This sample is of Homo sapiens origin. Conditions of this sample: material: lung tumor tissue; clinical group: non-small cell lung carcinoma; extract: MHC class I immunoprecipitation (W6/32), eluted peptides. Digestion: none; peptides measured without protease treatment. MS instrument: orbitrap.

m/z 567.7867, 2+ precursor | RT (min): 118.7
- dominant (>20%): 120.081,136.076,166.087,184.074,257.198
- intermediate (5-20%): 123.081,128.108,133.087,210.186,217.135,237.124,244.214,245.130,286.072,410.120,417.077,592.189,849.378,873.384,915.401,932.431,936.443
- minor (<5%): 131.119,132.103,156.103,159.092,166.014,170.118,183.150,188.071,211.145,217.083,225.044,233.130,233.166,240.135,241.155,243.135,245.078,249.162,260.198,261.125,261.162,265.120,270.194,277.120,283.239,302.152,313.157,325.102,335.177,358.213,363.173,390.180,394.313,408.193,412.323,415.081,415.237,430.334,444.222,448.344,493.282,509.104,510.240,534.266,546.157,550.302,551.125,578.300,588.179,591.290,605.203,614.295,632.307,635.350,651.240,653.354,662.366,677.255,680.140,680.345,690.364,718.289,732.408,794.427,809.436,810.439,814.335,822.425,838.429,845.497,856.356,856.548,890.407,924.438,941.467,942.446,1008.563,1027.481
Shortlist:
1) YPFIGPFFF (high)
PTMs: none | Calculated mass: 1133.5586 Da | Error: +0.2 ppm | Bond coverage: 6 of 8 | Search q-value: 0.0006 | Order not fixed by the main ion series: Y1-P2, P6-F7
Fragment annotation: 120.081 (immonium F) | 136.076 (immonium Y) | 166.087 (y1) | 550.302 (a5) | 578.300 (b5) | 408.193 (b3) | 302.152 (int(GPF)) | 822.425 (b7) | 261.125 (b2) | 794.427 (a7) | 614.295 (y5) | 313.157 (y2) | 415.237 (int(PFIG)) | 358.213 (int(PFI)) | 233.130 (a2) | 390.180 (b3-H2O)